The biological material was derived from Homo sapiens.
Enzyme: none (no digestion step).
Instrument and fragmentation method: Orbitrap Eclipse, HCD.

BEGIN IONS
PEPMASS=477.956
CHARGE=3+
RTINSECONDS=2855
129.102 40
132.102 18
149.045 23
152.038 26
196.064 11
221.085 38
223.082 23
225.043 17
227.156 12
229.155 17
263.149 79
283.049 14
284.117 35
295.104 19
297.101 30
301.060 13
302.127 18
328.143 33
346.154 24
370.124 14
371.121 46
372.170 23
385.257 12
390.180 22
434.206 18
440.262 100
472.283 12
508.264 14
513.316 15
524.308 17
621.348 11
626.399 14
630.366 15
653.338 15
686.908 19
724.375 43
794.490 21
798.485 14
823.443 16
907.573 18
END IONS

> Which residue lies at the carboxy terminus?
Leucine or isoleucine, L/I.

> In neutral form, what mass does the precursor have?
1430.846 Da [(m/z − 1.00728) × 3].

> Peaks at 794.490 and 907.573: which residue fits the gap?
Subtraction gives 113.083, which matches the residue mass of leucine or isoleucine (L/I) (113.084).

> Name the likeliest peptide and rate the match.
RPRDLPAIQPRL 0.99

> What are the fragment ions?
  263.149 b4++
  794.490 y7
  132.102 y1
  907.573 y8
  524.308 b9++
  513.316 y4
  626.399 y5
  508.264 b4-NH3
  385.257 y3
  472.283 parent-NH3+++
  621.348 b5-NH3

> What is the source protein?
Pyridoxal phosphate homeostasis protein (PLPBP, O94903), residues 31 to 42.